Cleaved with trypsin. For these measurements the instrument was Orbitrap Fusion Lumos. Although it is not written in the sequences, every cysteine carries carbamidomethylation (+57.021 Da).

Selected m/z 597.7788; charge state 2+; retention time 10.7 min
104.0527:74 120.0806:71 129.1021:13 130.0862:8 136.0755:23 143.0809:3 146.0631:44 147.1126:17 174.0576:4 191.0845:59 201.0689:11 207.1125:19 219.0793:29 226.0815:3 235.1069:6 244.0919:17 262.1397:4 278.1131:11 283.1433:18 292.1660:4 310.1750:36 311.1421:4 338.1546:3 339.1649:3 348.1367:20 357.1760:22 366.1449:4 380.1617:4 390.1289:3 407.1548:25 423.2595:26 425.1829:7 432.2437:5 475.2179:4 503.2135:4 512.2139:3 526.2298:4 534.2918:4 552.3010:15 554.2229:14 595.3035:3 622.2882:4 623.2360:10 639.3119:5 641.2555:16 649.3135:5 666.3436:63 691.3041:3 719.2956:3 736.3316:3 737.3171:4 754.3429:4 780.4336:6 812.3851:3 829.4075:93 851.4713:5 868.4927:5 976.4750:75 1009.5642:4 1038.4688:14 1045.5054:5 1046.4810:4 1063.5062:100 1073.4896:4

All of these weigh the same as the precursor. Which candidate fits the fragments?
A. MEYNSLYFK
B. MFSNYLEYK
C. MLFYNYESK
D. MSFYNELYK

The answer is D.

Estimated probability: 0.99
Interpreted peaks:
m/z 147.1126: y(1)
m/z 310.1750: y(2)
m/z 423.2595: y(3)
m/z 552.3010: y(4)
m/z 666.3436: y(5)
m/z 829.4075: y(6)
m/z 976.4750: y(7)
m/z 1063.5062: y(8)
m/z 219.0793: b(2)
m/z 366.1449: b(3)
m/z 129.1021: y(1)-H2O
m/z 130.0862: y(1)-NH3
m/z 292.1660: y(2)-H2O
m/z 534.2918: y(4)-H2O
m/z 649.3135: y(5)-NH3
m/z 812.3851: y(6)-NH3
m/z 1045.5054: y(8)-H2O
m/z 1046.4810: y(8)-NH3
m/z 201.0689: b(2)-H2O
m/z 348.1367: b(3)-H2O
m/z 191.0845: a(2)
m/z 338.1546: a(3)
m/z 207.1125: internal SF-CO
m/z 226.0815: internal NE-H2O
m/z 235.1069: internal SF
m/z 244.0919: internal NE
m/z 278.1131: internal YN
m/z 339.1649: internal NEL-H2O
m/z 357.1760: internal NEL
m/z 407.1548: internal YNE
m/z 425.1829: internal FYN
m/z 512.2139: internal SFYN
m/z 554.2229: internal FYNE
m/z 104.0527: imm(M)
m/z 120.0806: imm(F)
m/z 136.0755: imm(Y)